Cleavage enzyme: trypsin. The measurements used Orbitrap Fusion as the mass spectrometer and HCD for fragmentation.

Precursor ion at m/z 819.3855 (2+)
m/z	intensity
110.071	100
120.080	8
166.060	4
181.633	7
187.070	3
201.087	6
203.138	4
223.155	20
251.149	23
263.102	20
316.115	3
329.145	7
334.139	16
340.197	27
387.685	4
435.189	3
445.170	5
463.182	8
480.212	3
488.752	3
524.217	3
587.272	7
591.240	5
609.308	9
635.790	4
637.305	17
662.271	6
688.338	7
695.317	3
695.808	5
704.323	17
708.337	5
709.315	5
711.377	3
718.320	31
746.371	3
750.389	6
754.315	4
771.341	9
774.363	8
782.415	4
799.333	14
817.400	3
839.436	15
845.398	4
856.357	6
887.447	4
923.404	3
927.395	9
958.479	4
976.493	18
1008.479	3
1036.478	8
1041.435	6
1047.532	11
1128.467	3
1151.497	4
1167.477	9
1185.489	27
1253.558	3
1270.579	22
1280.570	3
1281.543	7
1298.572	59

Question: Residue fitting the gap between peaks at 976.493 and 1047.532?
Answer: It works out to 71.039, which fits alanine (A) (residue mass 71.037).

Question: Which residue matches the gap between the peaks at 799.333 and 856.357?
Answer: The gap amounts to 57.024; the matching residue is glycine (G) at residue mass 57.021.

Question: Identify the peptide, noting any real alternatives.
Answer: FDAEQAHGANSGIHIA
Confidence in the match: 99%
Could also be: n/a

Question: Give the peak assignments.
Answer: 110.071 [immonium H], 120.080 [immonium F], 187.070 [DA internal], 201.087 [AE internal], 203.138 [y2], 223.155 [IH-CO internal], 251.149 [IH internal], 263.102 [b2], 316.115 [DAE internal], 329.145 [AEQ internal], 334.139 [b3], 340.197 [y3], 435.189 [a4], 445.170 [b4-H2O], 463.182 [b4], 488.752 [y10++], 591.240 [b5], 662.271 [b6], 688.338 [y14++], 709.315 [b14-H2O++], 711.377 [y7], 718.320 [b14++], 771.341 [a7], 782.415 [y8], 799.333 [b7], 839.436 [y9], 856.357 [b8], 927.395 [b9], 958.479 [y10-H2O], 976.493 [y10], 1041.435 [b10], 1047.532 [y11], 1128.467 [b11], 1167.477 [b12-H2O], 1185.489 [b12], 1270.579 [a13], 1280.570 [b13-H2O], 1281.543 [b13-NH3], 1298.572 [b13]

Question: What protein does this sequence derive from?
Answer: L-ascorbate peroxidase 1, cytosolic (APX1, Q05431), residues 62 to 77; the same sequence is also encoded elsewhere (other genes: 1).